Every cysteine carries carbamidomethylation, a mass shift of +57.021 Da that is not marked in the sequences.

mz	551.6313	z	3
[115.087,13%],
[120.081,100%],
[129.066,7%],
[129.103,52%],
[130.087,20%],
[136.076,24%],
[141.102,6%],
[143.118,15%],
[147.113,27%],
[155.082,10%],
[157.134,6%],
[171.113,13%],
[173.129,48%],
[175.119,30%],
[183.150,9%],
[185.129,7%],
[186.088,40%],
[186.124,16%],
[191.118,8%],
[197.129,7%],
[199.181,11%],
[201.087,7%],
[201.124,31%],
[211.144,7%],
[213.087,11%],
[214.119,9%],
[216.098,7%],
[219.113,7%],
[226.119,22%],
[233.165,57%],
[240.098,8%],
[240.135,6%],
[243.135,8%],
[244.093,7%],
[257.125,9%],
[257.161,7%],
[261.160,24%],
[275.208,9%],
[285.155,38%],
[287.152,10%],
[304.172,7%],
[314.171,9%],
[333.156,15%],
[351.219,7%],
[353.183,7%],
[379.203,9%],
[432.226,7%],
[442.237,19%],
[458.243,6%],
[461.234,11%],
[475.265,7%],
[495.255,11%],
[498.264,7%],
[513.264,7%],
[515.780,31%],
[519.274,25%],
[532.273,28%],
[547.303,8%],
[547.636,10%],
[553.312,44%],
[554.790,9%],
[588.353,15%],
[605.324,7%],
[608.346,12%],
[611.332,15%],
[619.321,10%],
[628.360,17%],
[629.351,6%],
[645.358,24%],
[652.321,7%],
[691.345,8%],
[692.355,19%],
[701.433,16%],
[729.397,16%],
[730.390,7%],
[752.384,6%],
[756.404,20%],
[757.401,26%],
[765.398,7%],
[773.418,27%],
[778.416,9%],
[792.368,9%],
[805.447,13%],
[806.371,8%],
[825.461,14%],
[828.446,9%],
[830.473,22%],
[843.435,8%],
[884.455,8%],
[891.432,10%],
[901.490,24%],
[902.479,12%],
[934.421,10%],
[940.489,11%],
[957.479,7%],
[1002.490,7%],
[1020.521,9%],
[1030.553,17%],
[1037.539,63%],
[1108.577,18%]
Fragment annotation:
- imm(F), 120.081
- y9, 1037.539
- a2, 233.165
- y1-H2O, 129.103
- internal ANV, 285.155
- y1, 147.113
- y9²⁺, 519.274
- b2, 261.160
- y1-NH3, 130.087
- y10, 1108.577
- y5, 611.332
- internal FAN, 333.156
- y7, 825.461
- y8, 940.489
- y10²⁺, 554.790
- y9-NH3, 1020.521
- internal FANV, 432.226
Plausible peptides:
- IFANVAPDTINNHVK: secure, 99%
Modified residues: none
Formula: C74H117N21O22
Theoretical neutral mass: 1651.8682 Da
Precursor error: +2.3 ppm
Bond coverage: 7 of 14
Protein: Nuclear receptor-binding protein (Nrbp1, D3YUV1)

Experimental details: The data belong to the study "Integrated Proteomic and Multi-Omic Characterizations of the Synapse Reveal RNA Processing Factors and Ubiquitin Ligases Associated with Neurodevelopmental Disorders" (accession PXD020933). The study's record names Homo sapiens and Mus musculus. The sample: strain: hiPSC-derived induced neurons; material: induced neurons; time: 3 weeks; extract: postsynaptic density fraction. The proteins underwent trypsin digestion. Fragmentation was carried out by HCD, with Q Exactive as the instrument.